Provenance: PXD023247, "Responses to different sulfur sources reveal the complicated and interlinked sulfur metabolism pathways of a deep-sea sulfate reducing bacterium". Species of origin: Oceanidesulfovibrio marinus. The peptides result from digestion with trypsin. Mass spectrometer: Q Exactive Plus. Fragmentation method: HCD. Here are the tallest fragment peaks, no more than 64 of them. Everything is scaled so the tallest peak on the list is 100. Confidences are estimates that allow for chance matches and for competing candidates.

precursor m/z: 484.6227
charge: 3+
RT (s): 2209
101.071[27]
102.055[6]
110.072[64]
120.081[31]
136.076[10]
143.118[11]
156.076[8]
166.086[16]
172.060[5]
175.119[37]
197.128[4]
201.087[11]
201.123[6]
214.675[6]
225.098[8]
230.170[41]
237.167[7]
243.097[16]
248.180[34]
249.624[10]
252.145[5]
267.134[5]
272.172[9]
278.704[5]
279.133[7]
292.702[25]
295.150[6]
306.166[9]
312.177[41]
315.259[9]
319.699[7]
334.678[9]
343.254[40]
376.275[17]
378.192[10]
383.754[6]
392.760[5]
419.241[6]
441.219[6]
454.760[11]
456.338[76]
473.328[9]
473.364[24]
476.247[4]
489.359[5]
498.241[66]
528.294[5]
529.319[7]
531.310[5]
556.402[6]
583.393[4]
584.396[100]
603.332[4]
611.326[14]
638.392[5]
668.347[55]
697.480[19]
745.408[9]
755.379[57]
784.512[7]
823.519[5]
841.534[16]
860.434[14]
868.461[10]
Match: [+229.1629]-IIQLSGLGEHR [very strong, 99%]
Chemical formula: C61[13C]4H111N18[15N]O18 | Intensity explained: 67% | Bond coverage: 10 of 10 | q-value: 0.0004 | Protein match: Glycerophosphoryl diester phosphodiesterase (DQK91_15225, A0A6P1ZHH1) | Residues: 95-105 | Order not shown by the fragments: none
Labelled peaks: {"imm(Q)": 101.07, "imm(E)": 102.06, "imm(H)": 110.07, "y1": 175.12, "int LS": 201.12, "intact tag": 230.17, "y4++": 249.62, "y2-NH3": 295.15, "y5++": 306.17, "y2": 312.18, "a1": 315.26, "y6++": 334.68, "b1": 343.25, "y7++": 378.19, "y3": 441.22, "b2": 456.34, "y4": 498.24, "a3": 556.40, "b3": 584.40, "y5": 611.33, "y6": 668.35, "b4": 697.48, "y7": 755.38, "b5": 784.51, "b6-H2O": 823.52, "b6": 841.53, "y8": 868.46}